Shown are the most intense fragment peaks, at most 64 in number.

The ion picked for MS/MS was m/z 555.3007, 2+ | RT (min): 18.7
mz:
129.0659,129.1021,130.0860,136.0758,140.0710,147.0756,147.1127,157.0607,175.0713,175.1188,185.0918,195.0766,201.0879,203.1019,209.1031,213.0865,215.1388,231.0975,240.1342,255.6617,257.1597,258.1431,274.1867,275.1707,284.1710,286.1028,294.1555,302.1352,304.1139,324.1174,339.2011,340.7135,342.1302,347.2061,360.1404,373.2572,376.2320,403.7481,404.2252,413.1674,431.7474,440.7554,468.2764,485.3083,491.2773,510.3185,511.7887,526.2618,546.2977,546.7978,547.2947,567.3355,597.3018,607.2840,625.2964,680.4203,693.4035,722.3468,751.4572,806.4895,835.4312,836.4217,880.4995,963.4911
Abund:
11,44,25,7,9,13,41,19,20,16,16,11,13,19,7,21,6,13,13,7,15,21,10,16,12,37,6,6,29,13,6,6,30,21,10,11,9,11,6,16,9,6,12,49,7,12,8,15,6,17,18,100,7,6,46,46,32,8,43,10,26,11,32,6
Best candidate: SSELHAPLQK
Assignment confidence: 99%
Not ruled out: none in contention
Modifications: none; Formula: C48H80N14O16; Calculated monoisotopic mass: 1108.5877 Da; Intensity explained: 46%; Taxon: Escherichia coli; Cleavage: one end was not made by the enzyme
Peak labels: 129.1021 -> y1-H2O | 130.0860 -> y1-NH3 | 147.0756 -> a2 | 147.1127 -> y1 | 157.0607 -> b2-H2O | 175.0713 -> b2 | 209.1031 -> int(HA) | 257.1597 -> y2-H2O | 258.1431 -> y2-NH3 | 275.1707 -> y2 | 286.1028 -> b3-H2O | 304.1139 -> b3 | 339.2011 -> int(PLQ) | 347.2061 -> y6++ | 403.7481 -> y7++ | 485.3083 -> y4 | 511.7887 -> y9++ | 546.2977 -> parent-H2O++ | 597.3018 -> a6 | 607.2840 -> b6-H2O | 625.2964 -> b6 | 693.4035 -> y6 | 722.3468 -> b7 | 806.4895 -> y7 | 835.4312 -> b8 | 963.4911 -> b9

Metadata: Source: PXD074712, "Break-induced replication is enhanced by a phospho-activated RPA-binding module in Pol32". The study's record names Escherichia coli and Saccharomyces cerevisiae. Conditions of this sample: material: recombinant Trx-Pol32 RBM (aa 248-264) fusion protein expressed in E. coli; treatment: in vitro kinase reaction with TAP-tagged Cdc7. Enzyme: trypsin. Instrument used: Orbitrap Exploris 480. Fragmentation used: HCD.